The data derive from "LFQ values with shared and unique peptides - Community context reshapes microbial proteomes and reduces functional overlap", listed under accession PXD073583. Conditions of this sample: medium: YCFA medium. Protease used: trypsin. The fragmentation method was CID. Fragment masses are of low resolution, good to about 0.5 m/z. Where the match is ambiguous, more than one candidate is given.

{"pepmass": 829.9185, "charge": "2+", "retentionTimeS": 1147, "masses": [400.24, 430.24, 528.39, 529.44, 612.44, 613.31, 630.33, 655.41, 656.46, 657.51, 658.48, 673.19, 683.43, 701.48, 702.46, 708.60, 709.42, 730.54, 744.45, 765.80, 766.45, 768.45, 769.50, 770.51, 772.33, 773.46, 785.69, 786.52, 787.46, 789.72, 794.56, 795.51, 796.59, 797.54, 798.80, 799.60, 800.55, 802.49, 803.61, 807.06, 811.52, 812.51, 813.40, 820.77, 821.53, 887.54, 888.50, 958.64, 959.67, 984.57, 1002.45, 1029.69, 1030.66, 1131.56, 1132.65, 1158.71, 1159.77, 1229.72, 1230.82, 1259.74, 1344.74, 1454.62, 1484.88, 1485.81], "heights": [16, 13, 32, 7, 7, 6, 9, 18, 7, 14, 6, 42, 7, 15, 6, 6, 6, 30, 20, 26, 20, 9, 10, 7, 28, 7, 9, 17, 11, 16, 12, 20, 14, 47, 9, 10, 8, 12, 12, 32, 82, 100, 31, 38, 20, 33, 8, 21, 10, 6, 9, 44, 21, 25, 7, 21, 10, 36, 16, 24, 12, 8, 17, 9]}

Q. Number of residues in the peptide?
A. Residue count: 15.

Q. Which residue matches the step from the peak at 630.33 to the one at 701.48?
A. The spacing comes out at 71.15. That corresponds to alanine (A), residue mass 71.04.

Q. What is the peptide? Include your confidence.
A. {"KADDAEAATEEKPKR": 0.99}

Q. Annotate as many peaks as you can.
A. y3 = 400.24; b4 = 430.24; y4 = 528.39; y4 13C = 529.44; b6-H2O = 612.44; b6 = 630.33; y5 = 657.51; y5 13C = 658.48; y12^2 = 673.19; b7-H2O = 683.43; b7 = 701.48; b7 13C = 702.46; y13^2 = 730.54; a8 = 744.45; y6-H2O = 768.45; y6-NH3 = 769.50; b8 = 772.33; b8 13C = 773.46; y6 = 786.52; precursor-H2O^2 = 820.77; y7 = 887.54; y7 13C = 888.50; y8 = 958.64; y8 13C = 959.67; b10-H2O = 984.57; b10 = 1002.45; y9 = 1029.69; y9 13C = 1030.66; b11 = 1131.56; b11 13C = 1132.65; y10 = 1158.71; y10 13C = 1159.77; y11 = 1229.72; y11 13C = 1230.82; b12 = 1259.74; y12 = 1344.74; b14 = 1484.88; b14 13C = 1485.81

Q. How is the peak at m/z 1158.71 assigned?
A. What appears at m/z 1158.71 is y10, namely the last 10 residues (EAATEEKPKR), charge 1+.

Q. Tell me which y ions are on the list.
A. y3, y4, y5, y6, y7, y8, y9, y10, y11, y12 and y13.